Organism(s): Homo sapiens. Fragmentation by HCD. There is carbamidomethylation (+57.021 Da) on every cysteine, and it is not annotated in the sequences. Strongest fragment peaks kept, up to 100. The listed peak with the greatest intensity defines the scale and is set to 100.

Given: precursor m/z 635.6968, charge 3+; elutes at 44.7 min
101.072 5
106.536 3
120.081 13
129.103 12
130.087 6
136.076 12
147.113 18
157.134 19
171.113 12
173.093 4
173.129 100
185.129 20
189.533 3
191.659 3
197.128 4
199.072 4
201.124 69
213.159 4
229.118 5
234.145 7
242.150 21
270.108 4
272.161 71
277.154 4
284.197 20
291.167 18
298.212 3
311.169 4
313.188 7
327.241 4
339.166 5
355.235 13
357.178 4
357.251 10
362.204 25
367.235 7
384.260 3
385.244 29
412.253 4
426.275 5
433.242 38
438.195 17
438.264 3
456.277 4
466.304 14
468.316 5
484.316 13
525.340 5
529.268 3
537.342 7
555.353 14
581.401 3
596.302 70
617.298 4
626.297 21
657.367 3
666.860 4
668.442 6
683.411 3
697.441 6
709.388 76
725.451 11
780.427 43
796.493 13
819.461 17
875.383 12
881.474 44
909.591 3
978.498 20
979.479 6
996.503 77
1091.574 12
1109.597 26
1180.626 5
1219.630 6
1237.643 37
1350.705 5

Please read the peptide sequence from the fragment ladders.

The precursor, m/z 635.6968 with charge state 3+, has neutral mass 1904.069 Da.

The y series goes from the C-terminus, and its starting value is water plus a proton (19.018):
y1 147.113: +128.095 = K
y2 234.145: +87.032 = S
y3 291.167: +57.022 = G
y4 362.204: +71.037 = A
y5 433.242: +71.038 = A
y6 596.302: +163.060 = Y
y7 709.388: +113.086 = L/I
y8 780.427: +71.039 = A
y9 881.474: +101.047 = T
y10 996.503: +115.029 = D
y11 1109.597: +113.094 = L/I
y12 1180.626: +71.029 = A
y13 1237.643: +57.017 = G
From the final y ion to the whole peptide (MH+): 667.43 = a gap that this step does not resolve

b series, N-terminal residue first, counted from a proton (1.007):
b2 201.124: +200.117 = a gap that may be L/I + S, or T + V (this step gives no order)
b3 272.161: +71.037 = A
b4 385.244: +113.083 = L/I
b5 484.316: +99.072 = V
b6 555.353: +71.037 = A
b7 668.442: +113.089 = L/I
b8 725.451: +57.009 = G
b9 796.493: +71.042 = A

Result: <gap 200.117>ALVALGALDTALYAAGSK, incomplete where a mass is shown. Mass does not tell L from I, so L stands for either.

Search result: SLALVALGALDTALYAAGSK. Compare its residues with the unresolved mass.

- SL: calculated 200.116, observed 200.117
The peptide's calculated mass is 1904.062 Da.

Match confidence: 99%
Labelled peaks: y1-H2O = 129.10; y1-NH3 = 130.09; imm. Y = 136.08; y1 = 147.11; int(LA-CO) = 157.13; int(VA) = 171.11; y4-NH3²⁺ = 173.09; a2 = 173.13; int(LA) = 185.13; b2 = 201.12; int(LV) = 213.16; int(LD) = 229.12; y2 = 234.15; int(ALG) = 242.15; b3 = 272.16; int(LY) = 277.15; int(ALV) = 284.20; y3 = 291.17; int(LAL) = 298.21; int(ALGA) = 313.19; int(ALVA) = 355.24; int(GALD) = 357.18; a4 = 357.25; y4 = 362.20; b4-H2O = 367.24; b4 = 385.24; y5 = 433.24; b5-H2O = 466.30; b5 = 484.32; b6-H2O = 537.34; b6 = 555.35; y6 = 596.30; y14-H2O²⁺ = 666.86; b7 = 668.44; y7 = 709.39; b8 = 725.45; y8 = 780.43; b9 = 796.49; y9 = 881.47; y10-H2O = 978.50; y10-NH3 = 979.48; y10 = 996.50; y11-H2O = 1091.57; y11 = 1109.60; y12 = 1180.63; y13-H2O = 1219.63; y13 = 1237.64